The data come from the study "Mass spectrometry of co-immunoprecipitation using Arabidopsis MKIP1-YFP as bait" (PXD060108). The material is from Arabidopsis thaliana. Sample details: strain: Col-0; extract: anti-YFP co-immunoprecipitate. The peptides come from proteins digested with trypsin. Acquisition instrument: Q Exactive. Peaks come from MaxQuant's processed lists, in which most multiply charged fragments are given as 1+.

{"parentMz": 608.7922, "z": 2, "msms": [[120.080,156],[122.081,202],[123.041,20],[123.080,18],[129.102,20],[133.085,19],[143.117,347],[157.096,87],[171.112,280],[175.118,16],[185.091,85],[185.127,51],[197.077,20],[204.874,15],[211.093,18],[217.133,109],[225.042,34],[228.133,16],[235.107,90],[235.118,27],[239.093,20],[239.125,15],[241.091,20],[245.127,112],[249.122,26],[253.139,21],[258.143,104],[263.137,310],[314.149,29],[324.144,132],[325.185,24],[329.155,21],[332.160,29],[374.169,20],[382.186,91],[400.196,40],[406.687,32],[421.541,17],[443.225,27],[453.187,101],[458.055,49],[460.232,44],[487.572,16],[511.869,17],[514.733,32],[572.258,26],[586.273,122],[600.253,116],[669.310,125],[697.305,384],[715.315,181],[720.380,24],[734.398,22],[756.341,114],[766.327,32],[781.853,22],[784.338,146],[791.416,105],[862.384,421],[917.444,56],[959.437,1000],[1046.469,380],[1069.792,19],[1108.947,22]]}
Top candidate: AVSPFEWHPF - 99%
Theoretical neutral mass: 1215.5713 Da | Precursor mass error: -1.2 ppm | Matched intensity: 73% | Neutral mass: 1215.570 Da | Termini: one end was not made by the enzyme | Stretches of unproven order: A1-V2, P9-F10
What each peak is: 263.137: y2 +PF; 400.196: y3 +H; 586.273: y4 +W; 715.315: y5 +E; 862.384: y6 +F; 959.437: y7 +P; 1046.469: y8 +S; 171.112: b2 +AV; 258.143: b3 +S; 245.127: y2-H2O; 382.186: y3-H2O; 697.305: y5-H2O; 514.733: y8-H2O^2; 143.117: a2; 157.096: internal SP-CO; 185.091: internal SP; 235.118: internal HP; 314.149: internal SPF-H2O; 324.144: internal WH; 332.160: internal SPF; 374.169: internal PFE; 453.187: internal EWH; 600.253: internal FEWH; 120.080: imm F